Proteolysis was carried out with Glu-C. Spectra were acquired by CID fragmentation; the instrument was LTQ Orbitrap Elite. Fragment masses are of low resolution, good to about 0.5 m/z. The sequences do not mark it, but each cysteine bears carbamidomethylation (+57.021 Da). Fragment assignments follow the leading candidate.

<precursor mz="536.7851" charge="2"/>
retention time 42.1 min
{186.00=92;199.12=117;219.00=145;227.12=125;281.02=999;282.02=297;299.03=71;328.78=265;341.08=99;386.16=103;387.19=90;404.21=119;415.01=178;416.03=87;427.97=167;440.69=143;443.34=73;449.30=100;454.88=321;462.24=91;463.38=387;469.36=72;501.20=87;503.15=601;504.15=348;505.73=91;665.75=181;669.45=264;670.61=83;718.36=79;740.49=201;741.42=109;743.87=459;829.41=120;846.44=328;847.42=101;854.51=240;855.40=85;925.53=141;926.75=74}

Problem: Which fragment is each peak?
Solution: 219.00: y2+ +AE, 404.21: y4+ +AN, 718.36: y7+ +NAE, 846.44: y8+ +K, 227.12: b2+ +LL, 469.36: b4+ +KN, 669.45: b6+ +AE, 740.49: b7+ +A, 854.51: b8+ +N, 427.97: b8++, 925.53: b9+ +A, 463.38: b9++, 386.16: y4-H2O+, 829.41: y8-NH3+, 199.12: a2+, 670.61: b6+ isotope, 741.42: b7+ isotope, 847.42: y8+ isotope, 855.40: b8+ isotope

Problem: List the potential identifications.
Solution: LLKNAEANAE
Assignment confidence: confident

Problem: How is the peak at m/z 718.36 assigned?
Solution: The signal at m/z 718.36 corresponds to y7+, namely the last 7 residues (NAEANAE), charge 1+.

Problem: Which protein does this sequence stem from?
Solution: Large ribosomal subunit protein uL22A (rpl1701, O14339), residues 94 to 103; number of other genes with the same peptide: 1.

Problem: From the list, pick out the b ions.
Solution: b2, b4, b6, b7, b8 and b9.